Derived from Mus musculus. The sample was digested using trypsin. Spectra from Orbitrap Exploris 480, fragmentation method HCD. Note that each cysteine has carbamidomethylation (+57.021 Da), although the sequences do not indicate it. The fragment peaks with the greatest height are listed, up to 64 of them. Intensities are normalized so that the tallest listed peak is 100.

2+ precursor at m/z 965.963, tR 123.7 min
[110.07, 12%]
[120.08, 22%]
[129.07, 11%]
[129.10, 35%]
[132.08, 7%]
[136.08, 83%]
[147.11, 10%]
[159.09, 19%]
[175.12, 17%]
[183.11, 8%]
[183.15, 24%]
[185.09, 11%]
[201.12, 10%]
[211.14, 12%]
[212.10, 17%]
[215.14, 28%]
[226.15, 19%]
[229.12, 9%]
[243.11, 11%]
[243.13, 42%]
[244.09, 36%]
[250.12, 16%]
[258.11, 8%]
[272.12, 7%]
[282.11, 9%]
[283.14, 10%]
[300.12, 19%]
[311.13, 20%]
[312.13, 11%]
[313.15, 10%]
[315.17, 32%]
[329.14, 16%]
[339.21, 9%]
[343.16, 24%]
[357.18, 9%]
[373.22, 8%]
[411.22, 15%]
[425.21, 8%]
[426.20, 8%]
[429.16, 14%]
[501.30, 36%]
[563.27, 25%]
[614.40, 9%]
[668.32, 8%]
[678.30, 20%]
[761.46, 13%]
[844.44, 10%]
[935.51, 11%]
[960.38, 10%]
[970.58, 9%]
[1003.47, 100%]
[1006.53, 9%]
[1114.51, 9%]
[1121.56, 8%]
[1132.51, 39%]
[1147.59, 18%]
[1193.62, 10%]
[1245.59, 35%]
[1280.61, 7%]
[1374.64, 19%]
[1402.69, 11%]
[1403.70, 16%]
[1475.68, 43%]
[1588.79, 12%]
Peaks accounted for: {"129.07": "b2", "159.09": "Imm-W", "175.12": "y1", "244.09": "b3", "272.12": "internal GDV", "315.17": "a4", "343.16": "b4", "563.27": "y4", "668.32": "b7-H2O", "678.30": "y5", "1003.47": "y8", "1114.51": "y9-H2O", "1132.51": "y9", "1245.59": "y10", "1374.64": "y11", "1475.68": "y12"}
Best candidate: AGDVITELEPIDDAWMR
Assignment confidence: very strong
Not ruled out: n/a
Mods: none | Calculated mass: 1929.9142 Da | Cleavages seen: 11 of 16 | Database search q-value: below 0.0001 | Measured neutral mass: 1929.911 Da | Residues whose order the peaks leave open: A1-G2, P10-D12, A14-M16